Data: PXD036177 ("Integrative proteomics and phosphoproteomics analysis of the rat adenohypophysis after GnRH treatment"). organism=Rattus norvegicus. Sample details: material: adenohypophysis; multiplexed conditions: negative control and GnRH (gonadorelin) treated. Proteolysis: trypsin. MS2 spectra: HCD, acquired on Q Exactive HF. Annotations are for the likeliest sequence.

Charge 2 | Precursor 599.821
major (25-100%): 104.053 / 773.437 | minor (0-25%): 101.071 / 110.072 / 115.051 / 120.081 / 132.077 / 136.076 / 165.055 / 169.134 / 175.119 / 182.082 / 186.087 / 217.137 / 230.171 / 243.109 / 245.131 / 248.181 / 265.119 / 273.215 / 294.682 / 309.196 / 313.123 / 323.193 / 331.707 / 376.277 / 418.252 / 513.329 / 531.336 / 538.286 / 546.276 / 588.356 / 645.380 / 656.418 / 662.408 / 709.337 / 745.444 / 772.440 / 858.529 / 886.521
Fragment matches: Imm-Q = 101.07 | Imm-M = 104.05 | GG internal = 115.05 | Imm-Y = 136.08 | y1 = 182.08 | GQ internal = 186.09 | IM-CO internal = 217.14 | tag ion = 230.17 | GGQ internal = 243.11 | IM internal = 245.13 | y2 = 313.12 | b2 = 418.25 | b3-H2O = 513.33 | b3 = 531.34 | b4 = 588.36 | b5 = 645.38 | a6 = 745.44 | b6 = 773.44 | a7 = 858.53 | b7 = 886.52
Shortlist:
1) [+229.1629]-STIGGQIMY (prob. 0.99)
Modifications: a TMT 6/10/11-plex tag on the N-terminus
Intensity explained: 77%
Protein: G1 to S phase transition 1 (Gspt1, M0RC00)
Taxon: Rattus norvegicus
Order not shown by the fragments: S1-T2